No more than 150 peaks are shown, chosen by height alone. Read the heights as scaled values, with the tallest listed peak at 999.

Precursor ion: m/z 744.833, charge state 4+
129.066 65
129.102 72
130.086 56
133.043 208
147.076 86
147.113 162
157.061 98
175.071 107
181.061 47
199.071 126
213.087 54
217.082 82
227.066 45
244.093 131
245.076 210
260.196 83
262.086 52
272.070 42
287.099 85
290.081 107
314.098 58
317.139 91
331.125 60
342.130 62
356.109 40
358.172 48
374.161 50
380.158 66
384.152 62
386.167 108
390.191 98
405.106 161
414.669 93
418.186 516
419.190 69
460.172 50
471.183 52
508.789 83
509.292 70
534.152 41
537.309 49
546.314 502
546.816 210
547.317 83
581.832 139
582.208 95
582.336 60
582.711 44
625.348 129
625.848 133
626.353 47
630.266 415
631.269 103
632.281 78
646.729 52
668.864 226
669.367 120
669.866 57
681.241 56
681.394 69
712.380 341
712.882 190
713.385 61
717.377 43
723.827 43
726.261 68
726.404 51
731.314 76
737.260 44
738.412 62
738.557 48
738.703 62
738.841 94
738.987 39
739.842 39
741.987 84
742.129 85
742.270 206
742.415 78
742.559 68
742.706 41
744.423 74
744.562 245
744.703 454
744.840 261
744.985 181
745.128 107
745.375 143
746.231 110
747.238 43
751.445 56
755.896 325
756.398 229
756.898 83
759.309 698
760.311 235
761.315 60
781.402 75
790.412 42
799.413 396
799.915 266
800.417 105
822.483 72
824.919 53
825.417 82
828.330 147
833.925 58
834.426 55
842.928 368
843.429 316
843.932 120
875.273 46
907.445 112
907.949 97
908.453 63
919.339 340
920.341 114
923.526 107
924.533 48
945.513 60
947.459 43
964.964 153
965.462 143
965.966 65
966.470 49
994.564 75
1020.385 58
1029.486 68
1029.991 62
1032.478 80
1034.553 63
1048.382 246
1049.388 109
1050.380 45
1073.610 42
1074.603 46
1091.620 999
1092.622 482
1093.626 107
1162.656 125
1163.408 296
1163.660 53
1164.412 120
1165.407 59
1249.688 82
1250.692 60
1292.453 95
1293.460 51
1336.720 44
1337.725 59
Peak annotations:
- y1 +K, 147.113
- y2 +L, 260.196
- y6, 751.445
- y7 +A, 822.483
- y8 +T, 923.526
- y9 +A, 994.564
- y10 +P, 1091.620
- y10++, 546.314
- y11 +A, 1162.656
- y11++, 581.832
- y12 +S, 1249.688
- y12++, 625.348
- y13 +S, 1336.720
- y13++, 668.864
- y14++ +S, 712.380
- y15++ +S, 755.896
- y16++ +S, 799.413
- y17++ +S, 842.928
- y18++ +E, 907.445
- y19++ +D, 964.964
- y20++ +E, 1029.486
- b2 +RC(cam), 317.139
- b3 +T, 418.186
- b5 +PD, 630.266
- b6 +E, 759.309
- b6++, 380.158
- b7 +C(cam), 919.339
- b7++, 460.172
- b8 +E, 1048.382
- b9 +D, 1163.408
- b9++, 582.208
- b10 +E, 1292.453
- b10++, 646.729
- y1-H2O, 129.102
- y1-NH3, 130.086
- y10-H2O, 1073.610
- y10-NH3, 1074.603
- y10-H2O++, 537.309
- y16-H2O++, 790.412
- y17-H2O++, 833.925
- b11-H2O++, 681.241
- a3, 390.191
- a6, 731.314
- a8, 1020.385
- int. SS-CO, 147.076
- int. SS-H2O, 157.061
- int. SS, 175.071
- int. ES-H2O, 199.071
- int. PD, 213.087
- int. ES, 217.082
- int. DE-H2O, 227.066
- int. DE, 245.076
- int. C(cam)T, 262.086
- int. EC(cam)-H2O, 272.070
- int. EC(cam), 290.081
- int. PDE, 342.130
- int. DEC(cam), 405.106
- int. DEC(cam)E, 534.152
- int. PDEC(cam)ED, 746.231
- imm C(cam), 133.043
- b3 isotope, 419.190
- y10++ isotope, 546.816
- y10++ 2nd isotope, 547.317
- y11++ isotope, 582.336
- b9++ isotope, 582.711
- y12++ isotope, 625.848
- y12++ 2nd isotope, 626.353
- b5 isotope, 631.269
- y13++ isotope, 669.367
- y13++ 2nd isotope, 669.866
- y14++ isotope, 712.882
- y14++ 2nd isotope, 713.385
- int. PDEC(cam)ED isotope, 747.238
- y15++ isotope, 756.398
- y15++ 2nd isotope, 756.898
- b6 isotope, 760.311
- b6 2nd isotope, 761.315
- y16++ isotope, 799.915
- y16++ 2nd isotope, 800.417
- y17-H2O++ isotope, 834.426
- y17++ isotope, 843.429
- y17++ 2nd isotope, 843.932
- y18++ isotope, 907.949
- y18++ 2nd isotope, 908.453
- b7 isotope, 920.341
- y8 isotope, 924.533
- y19++ isotope, 965.462
- y19++ 2nd isotope, 965.966
- y19++ 3rd isotope, 966.470
- y20++ isotope, 1029.991
- b8 isotope, 1049.388
- y10 isotope, 1092.622
- y10 2nd isotope, 1093.626
- y11 isotope, 1163.660
- b9 isotope, 1164.412
- b9 2nd isotope, 1165.407
- y12 isotope, 1250.692
- b10 isotope, 1293.460
- y13 isotope, 1337.725
Match: RC(cam)TPDEC(cam)EDESSSSSSAPATATRAYLK
Confidence in the match: high
Runners-up: none
Monoisotopic mass: 2975.2873 Da
Bond coverage: 21 of 26
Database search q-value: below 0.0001
Observed mass: 2975.303 Da
Order taken from the database: R1-C2, P4-D5, T22-Y25

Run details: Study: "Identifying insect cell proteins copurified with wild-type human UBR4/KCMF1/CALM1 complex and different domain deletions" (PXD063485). Taxonomy: Trichoplusia ni. Recorded for this sample: strain: High Five cells; material: purified recombinant human UBR4/KCMF1/CALM1 complex with copurified insect proteins; extract: HisTrap affinity and size-exclusion purification. Proteins were proteolysed with trypsin. The instrument in this experiment was Orbitrap Exploris 480; ions were fragmented by HCD.